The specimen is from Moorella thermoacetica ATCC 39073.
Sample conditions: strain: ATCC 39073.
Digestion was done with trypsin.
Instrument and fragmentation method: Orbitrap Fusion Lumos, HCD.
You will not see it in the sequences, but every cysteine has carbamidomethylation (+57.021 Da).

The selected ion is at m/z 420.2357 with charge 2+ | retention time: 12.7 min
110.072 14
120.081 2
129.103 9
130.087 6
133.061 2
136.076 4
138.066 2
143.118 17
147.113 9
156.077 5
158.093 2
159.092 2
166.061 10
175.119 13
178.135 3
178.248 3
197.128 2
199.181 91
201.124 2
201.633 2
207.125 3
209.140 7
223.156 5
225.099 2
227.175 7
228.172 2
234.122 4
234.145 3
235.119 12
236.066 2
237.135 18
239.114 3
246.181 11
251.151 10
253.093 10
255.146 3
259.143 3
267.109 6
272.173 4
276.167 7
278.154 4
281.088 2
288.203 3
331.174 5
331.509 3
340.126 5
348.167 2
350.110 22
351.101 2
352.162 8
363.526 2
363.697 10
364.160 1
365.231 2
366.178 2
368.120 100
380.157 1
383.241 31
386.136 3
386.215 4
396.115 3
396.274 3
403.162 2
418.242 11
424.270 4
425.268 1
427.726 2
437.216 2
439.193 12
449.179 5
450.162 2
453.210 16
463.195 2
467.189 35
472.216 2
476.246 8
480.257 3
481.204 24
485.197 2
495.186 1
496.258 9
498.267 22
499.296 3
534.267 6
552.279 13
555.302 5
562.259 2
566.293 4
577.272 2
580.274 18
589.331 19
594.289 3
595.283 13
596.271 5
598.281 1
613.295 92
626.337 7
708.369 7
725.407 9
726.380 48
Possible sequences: {"LIDDHVK": "very high"}
Modifications: none; Molecular formula: C37H62N10O12; Calculated monoisotopic mass: 838.4549 Da; Error: +2.4 ppm; Share of listed intensity explained: 58%; Bond coverage: 6 of 6; Order not fixed by the main ion series: none
Annotation: 110.072 (Imm-H), 129.103 (y1-H2O), 130.087 (y1-NH3), 147.113 (y1), 199.181 (a2), 227.175 (b2), 228.172 (y2-H2O), 246.181 (y2), 352.162 (internal-DHV), 363.697 (y6++), 365.231 (y3-H2O), 368.120 (internal-DDH), 383.241 (y3), 467.189 (internal-DDHV), 480.257 (y4-H2O), 481.204 (internal-IDDH), 498.267 (y4), 566.293 (a5), 594.289 (b5), 595.283 (y5-H2O), 596.271 (y5-NH3), 613.295 (y5), 708.369 (y6-H2O), 726.380 (y6)